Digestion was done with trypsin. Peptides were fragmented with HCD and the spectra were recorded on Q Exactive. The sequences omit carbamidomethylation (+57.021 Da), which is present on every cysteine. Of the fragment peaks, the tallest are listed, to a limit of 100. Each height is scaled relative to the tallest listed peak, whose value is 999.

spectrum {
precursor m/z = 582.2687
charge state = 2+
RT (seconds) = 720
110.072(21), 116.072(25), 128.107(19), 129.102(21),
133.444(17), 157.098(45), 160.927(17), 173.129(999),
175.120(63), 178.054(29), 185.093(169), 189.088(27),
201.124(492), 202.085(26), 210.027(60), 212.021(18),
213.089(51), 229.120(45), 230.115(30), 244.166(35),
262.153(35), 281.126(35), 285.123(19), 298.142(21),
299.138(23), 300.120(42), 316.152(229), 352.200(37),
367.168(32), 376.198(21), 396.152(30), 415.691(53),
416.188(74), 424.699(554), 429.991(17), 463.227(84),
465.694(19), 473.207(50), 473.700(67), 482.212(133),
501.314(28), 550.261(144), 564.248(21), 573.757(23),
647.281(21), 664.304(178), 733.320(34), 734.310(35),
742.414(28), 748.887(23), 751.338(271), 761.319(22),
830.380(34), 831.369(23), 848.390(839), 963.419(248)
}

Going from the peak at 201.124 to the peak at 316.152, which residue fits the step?
They sit 115.028 apart, and that matches aspartate (D) (residue mass 115.027).

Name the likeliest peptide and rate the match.
SLDPSNSSNSR (0.99)

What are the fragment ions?
157.098 = PS-CO internal, 173.129 = a2, 175.120 = y1, 185.093 = PS internal, 201.124 = b2, 202.085 = SN internal, 213.089 = DP internal, 229.120 = LD internal, 262.153 = y2, 281.126 = PSN-H2O internal, 298.142 = b3-H2O, 299.138 = PSN internal, 300.120 = DPS internal, 316.152 = b3, 367.168 = y7-H2O(2+), 376.198 = y3, 415.691 = y8-H2O(2+), 416.188 = y8-NH3(2+), 424.699 = y8(2+), 463.227 = y4, 473.207 = y9-H2O(2+), 473.700 = y9-NH3(2+), 482.212 = y9(2+), 550.261 = y5, 573.757 = precursor-NH3(2+), 647.281 = y6-NH3, 664.304 = y6, 733.320 = y7-H2O, 734.310 = y7-NH3, 751.338 = y7, 830.380 = y8-H2O, 831.369 = y8-NH3, 848.390 = y8, 963.419 = y9

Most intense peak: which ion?
It is a2 at m/z 173.129: the first 2 residues (SL), charge 1+, minus CO.

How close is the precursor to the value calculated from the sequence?
Using the theoretical m/z of 582.2680, one obtains an error of +1.2 ppm.

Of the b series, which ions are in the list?
b2 and b3.